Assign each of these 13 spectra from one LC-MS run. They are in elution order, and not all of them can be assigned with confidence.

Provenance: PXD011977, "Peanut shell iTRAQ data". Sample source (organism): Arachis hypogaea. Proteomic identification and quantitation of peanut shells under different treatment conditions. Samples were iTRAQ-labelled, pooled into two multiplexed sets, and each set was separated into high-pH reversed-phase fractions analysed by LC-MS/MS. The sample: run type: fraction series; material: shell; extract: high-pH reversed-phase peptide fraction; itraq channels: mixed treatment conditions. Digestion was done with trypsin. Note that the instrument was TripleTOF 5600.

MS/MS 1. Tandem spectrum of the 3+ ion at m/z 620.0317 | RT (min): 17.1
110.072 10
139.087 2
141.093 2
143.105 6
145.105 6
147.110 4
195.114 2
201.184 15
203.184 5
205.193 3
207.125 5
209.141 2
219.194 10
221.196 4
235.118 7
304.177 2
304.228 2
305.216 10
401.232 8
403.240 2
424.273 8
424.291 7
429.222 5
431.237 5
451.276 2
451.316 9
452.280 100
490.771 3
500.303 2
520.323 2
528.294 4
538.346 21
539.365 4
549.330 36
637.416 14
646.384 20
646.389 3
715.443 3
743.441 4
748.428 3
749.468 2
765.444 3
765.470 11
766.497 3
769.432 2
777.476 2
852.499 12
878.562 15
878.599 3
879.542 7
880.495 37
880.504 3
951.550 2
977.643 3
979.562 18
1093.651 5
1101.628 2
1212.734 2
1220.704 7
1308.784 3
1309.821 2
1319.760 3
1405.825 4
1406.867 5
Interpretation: [iTRAQ8plex]-FPPPHVIQVSK[iTRAQ8plex] with an M+1 precursor, very likely
Order not fixed by the main ion series: none
Peak identities:
* 110.072 = imm. H
* 195.114 = PP internal
* 207.125 = PH-CO internal
* 235.118 = PH internal
* 424.291 = a1
* 429.222 = PPPH internal
* 431.237 = PPHV internal
* 451.316 = y1
* 452.280 = b1
* 528.294 = PPPHV internal
* 538.346 = y2
* 549.330 = b2
* 637.416 = y3
* 646.389 = b3
* 715.443 = a4
* 743.441 = b4
* 765.470 = y4
* 852.499 = a5
* 878.562 = y5
* 880.495 = b5
* 977.643 = y6
* 979.562 = b6
* 1220.704 = b8
* 1308.784 = y9
* 1319.760 = b9
* 1405.825 = y10

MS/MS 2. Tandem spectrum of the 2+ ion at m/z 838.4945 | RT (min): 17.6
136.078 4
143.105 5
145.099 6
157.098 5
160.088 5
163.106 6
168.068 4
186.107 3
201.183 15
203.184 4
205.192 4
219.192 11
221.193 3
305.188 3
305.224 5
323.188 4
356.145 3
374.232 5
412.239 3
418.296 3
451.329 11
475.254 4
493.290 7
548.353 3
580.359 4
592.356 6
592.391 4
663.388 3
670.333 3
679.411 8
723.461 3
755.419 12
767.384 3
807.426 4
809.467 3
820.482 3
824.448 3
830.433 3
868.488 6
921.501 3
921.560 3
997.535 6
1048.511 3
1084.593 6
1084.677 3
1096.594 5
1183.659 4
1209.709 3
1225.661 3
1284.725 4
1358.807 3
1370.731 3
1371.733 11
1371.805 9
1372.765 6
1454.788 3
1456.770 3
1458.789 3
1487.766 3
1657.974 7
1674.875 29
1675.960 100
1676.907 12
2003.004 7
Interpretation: [iTRAQ8plex]-STVYLEVEK[iTRAQ8plex], very likely
Precursor mass error: +5.4 ppm | Order not fixed by the main ion series: none
Peak identities:
* 136.078 = imm. Y
* 493.290 = b2
* 580.359 = y2
* 592.356 = b3
* 755.419 = b4
* 868.488 = b5
* 921.560 = y5
* 997.535 = b6
* 1096.594 = b7
* 1225.661 = b8
* 1284.725 = y8
* 1675.960 = p

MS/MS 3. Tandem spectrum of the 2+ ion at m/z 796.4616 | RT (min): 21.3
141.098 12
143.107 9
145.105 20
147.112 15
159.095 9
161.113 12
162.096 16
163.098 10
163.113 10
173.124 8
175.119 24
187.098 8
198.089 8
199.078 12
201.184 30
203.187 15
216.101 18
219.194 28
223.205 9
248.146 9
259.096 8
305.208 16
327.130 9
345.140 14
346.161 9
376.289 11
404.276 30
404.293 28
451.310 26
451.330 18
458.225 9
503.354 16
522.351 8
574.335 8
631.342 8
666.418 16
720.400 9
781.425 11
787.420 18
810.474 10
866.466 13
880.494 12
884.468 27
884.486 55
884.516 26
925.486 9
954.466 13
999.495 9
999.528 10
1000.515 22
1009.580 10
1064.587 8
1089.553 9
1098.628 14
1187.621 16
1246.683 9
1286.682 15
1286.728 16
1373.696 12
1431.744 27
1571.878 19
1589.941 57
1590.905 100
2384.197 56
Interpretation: [iTRAQ8plex]-VVYDVEMK[iTRAQ8plex] with an M+1 precursor, likely
Peak identities:
* 305.208 = whole tag
* 376.289 = a1
* 404.276 = b1
* 451.310 = y1
* 503.354 = b2
* 666.418 = b3
* 781.425 = b4
* 787.420 = p-NH3(2+)
* 810.474 = y4
* 880.494 = b5
* 925.486 = y5
* 1187.621 = y7

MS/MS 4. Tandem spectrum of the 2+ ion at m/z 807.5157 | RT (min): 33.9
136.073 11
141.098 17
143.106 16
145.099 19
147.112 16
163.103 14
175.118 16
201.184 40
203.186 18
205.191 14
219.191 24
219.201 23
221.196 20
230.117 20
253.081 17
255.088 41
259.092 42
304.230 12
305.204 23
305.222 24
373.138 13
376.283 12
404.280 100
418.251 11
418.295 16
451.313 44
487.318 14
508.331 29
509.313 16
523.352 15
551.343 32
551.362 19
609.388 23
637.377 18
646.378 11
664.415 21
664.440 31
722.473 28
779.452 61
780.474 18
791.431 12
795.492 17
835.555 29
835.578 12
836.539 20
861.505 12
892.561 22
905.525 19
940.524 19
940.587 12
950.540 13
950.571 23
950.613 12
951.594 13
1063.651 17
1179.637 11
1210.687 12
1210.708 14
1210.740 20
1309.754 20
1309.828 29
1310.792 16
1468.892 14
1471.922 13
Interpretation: [iTRAQ8plex]-VFLN[Deamidated]IITGK[iTRAQ8plex], near certain
Precursor mass error: +9.6 ppm | Order not fixed by the main ion series: none
Peak identities:
* 376.283 = a1
* 404.280 = b1
* 451.313 = y1
* 508.331 = y2
* 523.352 = a2
* 551.343 = b2
* 609.388 = y3
* 664.440 = b3
* 722.473 = y4
* 779.452 = b4
* 835.555 = y5
* 892.561 = b5
* 950.571 = y6
* 1063.651 = y7
* 1210.740 = y8

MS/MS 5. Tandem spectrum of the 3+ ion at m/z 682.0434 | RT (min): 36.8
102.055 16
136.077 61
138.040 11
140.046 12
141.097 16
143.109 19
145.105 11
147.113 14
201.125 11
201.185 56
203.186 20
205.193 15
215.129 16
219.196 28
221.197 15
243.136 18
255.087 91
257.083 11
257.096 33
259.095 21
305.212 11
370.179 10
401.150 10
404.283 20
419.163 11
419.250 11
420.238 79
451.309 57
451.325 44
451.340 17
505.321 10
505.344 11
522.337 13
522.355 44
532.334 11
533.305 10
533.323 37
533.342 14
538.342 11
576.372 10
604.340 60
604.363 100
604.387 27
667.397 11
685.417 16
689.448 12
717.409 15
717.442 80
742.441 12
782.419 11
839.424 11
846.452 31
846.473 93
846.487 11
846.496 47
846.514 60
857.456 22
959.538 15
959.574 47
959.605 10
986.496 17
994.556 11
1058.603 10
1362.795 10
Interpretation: [iTRAQ8plex]-DLALELVEN[Deamidated]GYAK[iTRAQ8plex], near certain
Precursor mass error: -13.0 ppm | Order not fixed by the main ion series: none
Peak identities:
* 102.055 = imm. E
* 136.077 = imm. Y
* 305.212 = whole tag
* 420.238 = b1
* 451.325 = y1
* 505.321 = a2
* 522.355 = y2
* 533.323 = b2
* 576.372 = a3
* 604.363 = b3
* 685.417 = y3
* 689.448 = a4
* 717.442 = b4
* 742.441 = y4
* 846.487 = b5
* 857.456 = y5
* 959.574 = b6
* 986.496 = y6

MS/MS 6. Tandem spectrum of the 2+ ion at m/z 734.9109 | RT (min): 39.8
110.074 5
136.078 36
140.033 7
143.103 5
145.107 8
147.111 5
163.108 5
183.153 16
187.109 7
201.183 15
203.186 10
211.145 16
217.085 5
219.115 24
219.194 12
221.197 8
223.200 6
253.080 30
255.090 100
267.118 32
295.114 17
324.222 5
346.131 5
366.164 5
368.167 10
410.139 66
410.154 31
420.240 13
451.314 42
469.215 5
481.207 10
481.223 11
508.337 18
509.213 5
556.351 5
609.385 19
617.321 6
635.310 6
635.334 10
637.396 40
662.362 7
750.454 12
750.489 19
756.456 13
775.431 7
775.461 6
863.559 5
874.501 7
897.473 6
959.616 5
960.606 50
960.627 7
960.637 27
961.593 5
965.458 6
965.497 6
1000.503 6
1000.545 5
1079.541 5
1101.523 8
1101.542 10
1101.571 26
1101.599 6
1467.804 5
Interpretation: YMDVPILWK[iTRAQ8plex], near certain
Precursor mass error: -2.1 ppm | Order not fixed by the main ion series: Y1-M2
Peak identities:
* 136.078 = imm. Y
* 267.118 = a2
* 295.114 = b2
* 410.139 = b3
* 451.314 = y1
* 509.213 = b4
* 637.396 = y2
* 750.489 = y3
* 863.559 = y4
* 960.627 = y5
* 1000.503 = b8-H2O

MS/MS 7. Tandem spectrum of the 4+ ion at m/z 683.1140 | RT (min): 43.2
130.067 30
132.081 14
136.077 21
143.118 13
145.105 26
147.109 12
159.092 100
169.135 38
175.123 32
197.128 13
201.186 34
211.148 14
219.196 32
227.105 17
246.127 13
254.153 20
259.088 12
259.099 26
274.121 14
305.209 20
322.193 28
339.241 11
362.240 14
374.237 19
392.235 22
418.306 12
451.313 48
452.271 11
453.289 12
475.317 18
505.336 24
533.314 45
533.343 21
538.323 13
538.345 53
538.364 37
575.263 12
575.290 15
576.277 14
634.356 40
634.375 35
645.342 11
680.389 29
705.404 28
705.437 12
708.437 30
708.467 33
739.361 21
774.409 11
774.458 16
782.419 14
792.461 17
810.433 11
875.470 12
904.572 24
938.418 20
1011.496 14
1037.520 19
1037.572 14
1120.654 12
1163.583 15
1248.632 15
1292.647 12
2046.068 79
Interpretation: [iTRAQ8plex]-SLEASTSGWSWISEPVGISK[iTRAQ8plex], very likely
Precursor mass error: -9.7 ppm | Order not fixed by the main ion series: S5-S7, W9-I12, S13-E14, P15-V16, G17-I18
Peak identities:
* 159.092 = imm. W
* 305.209 = whole tag
* 392.235 = b1
* 451.313 = y1
* 505.336 = b2
* 538.345 = y2
* 634.375 = b3
* 705.404 = b4
* 708.467 = y4
* 875.470 = y13(2+)
* 904.572 = y6
* 1037.520 = b8
* 1120.654 = y8
* 1292.647 = b10-H2O

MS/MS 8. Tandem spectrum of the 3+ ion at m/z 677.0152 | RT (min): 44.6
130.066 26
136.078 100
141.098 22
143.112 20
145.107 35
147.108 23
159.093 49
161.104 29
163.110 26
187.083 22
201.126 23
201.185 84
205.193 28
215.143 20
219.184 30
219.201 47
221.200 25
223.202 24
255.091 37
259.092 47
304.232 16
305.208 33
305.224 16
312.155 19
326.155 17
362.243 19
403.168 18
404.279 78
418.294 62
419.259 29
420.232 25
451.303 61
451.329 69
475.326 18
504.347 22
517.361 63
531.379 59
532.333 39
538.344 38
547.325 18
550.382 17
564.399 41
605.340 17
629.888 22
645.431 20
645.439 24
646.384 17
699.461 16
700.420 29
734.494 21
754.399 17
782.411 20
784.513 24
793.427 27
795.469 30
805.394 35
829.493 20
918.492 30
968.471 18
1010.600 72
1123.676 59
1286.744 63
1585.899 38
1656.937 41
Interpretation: [iTRAQ8plex]-LVYDWELC[Carbamidomethyl]SNVIGR with an M+1 precursor, toss-up
Peak identities:
* 136.078 = imm. Y
* 159.093 = imm. W
* 418.294 = b1
* 517.361 = b2
* 805.394 = y7
* 918.492 = y8

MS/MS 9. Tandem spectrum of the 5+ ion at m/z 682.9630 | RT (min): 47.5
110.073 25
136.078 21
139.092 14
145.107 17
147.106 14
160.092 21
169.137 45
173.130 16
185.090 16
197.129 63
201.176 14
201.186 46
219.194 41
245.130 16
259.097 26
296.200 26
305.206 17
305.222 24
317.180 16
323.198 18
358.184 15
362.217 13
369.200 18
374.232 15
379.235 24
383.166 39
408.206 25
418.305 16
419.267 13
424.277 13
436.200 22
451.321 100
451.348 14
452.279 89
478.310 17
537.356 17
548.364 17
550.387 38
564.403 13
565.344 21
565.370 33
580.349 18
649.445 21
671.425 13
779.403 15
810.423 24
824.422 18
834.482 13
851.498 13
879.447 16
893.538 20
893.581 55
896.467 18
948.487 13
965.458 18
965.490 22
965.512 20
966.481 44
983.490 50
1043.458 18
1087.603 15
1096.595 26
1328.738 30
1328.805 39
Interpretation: [iTRAQ8plex]-FIEDSSIPVVTVFNNDPSNHPFVVK[iTRAQ8plex] with an M+1 precursor, long shot; [iTRAQ8plex]-FIEDSSIPVVTVFNN[Deamidated]DPSNHPFVVK[iTRAQ8plex], long shot; [iTRAQ8plex]-FIEDSSIPVVTVFN[Deamidated]NDPSNHPFVVK[iTRAQ8plex], long shot; [iTRAQ8plex]-FIEDSSIPVVTVFNNDPSN[Deamidated]HPFVVK[iTRAQ8plex], long shot
Peak identities for the first candidate:
* 110.073 = imm. H
* 296.200 = PVV internal
* 451.321 = y1
* 452.279 = b1
* 550.387 = y2
* 565.370 = b2
* 649.445 = y3
* 893.581 = y5
* 896.467 = b5
* 965.490 = b6-H2O
* 983.490 = b6
* 1096.595 = b7
* 1328.738 = y9

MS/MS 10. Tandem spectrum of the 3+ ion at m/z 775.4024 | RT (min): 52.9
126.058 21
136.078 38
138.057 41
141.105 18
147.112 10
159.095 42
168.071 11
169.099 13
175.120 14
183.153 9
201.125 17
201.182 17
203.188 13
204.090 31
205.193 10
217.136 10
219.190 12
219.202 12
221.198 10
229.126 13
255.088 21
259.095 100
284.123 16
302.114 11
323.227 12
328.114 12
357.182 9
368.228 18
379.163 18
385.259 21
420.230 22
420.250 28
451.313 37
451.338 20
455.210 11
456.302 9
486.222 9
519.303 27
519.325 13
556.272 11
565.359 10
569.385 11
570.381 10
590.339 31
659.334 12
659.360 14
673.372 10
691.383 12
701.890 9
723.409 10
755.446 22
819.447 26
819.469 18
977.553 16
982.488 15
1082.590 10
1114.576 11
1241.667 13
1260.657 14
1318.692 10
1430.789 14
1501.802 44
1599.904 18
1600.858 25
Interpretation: [iTRAQ8plex]-DVATQYVEGWDWIAPIR with an M+1 precursor, near certain
Order not fixed by the main ion series: Y6-D11, I13-A14, P15-I16
Peak identities:
* 136.078 = imm. Y
* 175.120 = y1
* 368.228 = y3-NH3
* 385.259 = y3
* 420.230 = b1
* 519.303 = b2
* 569.385 = y5
* 590.339 = b3
* 673.372 = b4-H2O
* 691.383 = b4
* 755.446 = y6
* 819.447 = b5

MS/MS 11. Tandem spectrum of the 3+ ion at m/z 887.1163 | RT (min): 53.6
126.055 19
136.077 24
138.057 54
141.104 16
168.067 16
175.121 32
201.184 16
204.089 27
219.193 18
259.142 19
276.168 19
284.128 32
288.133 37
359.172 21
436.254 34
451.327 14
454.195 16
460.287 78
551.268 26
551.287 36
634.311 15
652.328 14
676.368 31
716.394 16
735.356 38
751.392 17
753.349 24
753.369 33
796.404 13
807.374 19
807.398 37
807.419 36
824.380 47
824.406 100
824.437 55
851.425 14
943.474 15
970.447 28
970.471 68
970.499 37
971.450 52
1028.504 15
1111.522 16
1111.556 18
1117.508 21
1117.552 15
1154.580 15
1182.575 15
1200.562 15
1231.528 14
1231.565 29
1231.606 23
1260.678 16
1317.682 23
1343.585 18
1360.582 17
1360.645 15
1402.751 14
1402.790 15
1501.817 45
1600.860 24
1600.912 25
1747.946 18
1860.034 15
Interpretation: [iTRAQ8plex]-IDTTAFGTAVENFYM[Oxidation]TDAITR with an M+2 precursor, long shot; [iTRAQ8plex]-IDTTAFGTAVEN[Deamidated]FYM[Oxidation]TDAITR with an M+1 precursor, long shot
Peak identities for the first candidate:
* 136.077 = imm. Y
* 175.121 = y1
* 259.142 = y2-NH3
* 276.168 = y2
* 460.287 = y4
* 676.368 = y6
* 824.380 = y14(2+)
* 1111.522 = y20-H2O(2+)

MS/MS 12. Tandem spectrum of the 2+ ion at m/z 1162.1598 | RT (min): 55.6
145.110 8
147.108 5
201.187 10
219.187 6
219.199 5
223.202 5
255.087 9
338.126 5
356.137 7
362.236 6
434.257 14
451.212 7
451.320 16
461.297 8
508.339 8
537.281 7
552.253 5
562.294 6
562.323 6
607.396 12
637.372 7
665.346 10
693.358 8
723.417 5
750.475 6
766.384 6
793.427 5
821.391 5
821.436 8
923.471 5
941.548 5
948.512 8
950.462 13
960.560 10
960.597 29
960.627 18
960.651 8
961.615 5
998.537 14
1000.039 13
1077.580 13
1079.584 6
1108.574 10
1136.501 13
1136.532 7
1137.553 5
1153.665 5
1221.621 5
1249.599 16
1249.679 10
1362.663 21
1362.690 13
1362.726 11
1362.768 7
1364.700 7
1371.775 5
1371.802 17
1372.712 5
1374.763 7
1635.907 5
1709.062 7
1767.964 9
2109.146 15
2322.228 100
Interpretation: [iTRAQ8plex]-EQMQEWLIPLLEGK[iTRAQ8plex] with an M+1 precursor, near certain
Order not fixed by the main ion series: Q4-E5, P9-L10
Peak identities:
* 434.257 = b1
* 451.320 = y1
* 508.339 = y2
* 562.323 = b2
* 637.372 = y3
* 693.358 = b3
* 750.475 = y4
* 950.462 = b5
* 960.597 = y6
* 1136.532 = b6
* 1221.621 = a7
* 1249.599 = b7
* 1362.690 = b8

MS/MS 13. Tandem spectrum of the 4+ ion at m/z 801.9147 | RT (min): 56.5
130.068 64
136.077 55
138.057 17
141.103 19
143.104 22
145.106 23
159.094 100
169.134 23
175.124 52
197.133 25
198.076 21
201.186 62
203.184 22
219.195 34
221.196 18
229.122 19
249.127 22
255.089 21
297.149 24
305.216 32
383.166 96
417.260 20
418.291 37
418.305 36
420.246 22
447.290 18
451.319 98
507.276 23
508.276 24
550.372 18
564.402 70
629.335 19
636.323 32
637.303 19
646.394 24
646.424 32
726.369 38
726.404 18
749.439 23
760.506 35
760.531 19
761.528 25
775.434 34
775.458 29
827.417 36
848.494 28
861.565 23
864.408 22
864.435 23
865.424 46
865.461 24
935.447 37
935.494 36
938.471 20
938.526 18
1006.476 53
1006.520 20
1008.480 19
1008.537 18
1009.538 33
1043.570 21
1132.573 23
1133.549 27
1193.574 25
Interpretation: [iTRAQ8plex]-LIDEYAPGFSTSVIGYDMLTPPDLER with an M+1 precursor, likely
Peak identities:
* 136.077 = imm. Y
* 418.291 = b1
* 629.335 = y5
* 646.394 = b3
* 726.369 = y6
* 775.458 = b4
* 827.417 = y7
* 938.471 = y17-H2O(2+)
* 938.526 = b5
* 1009.538 = b6
* 1133.549 = y21(2+)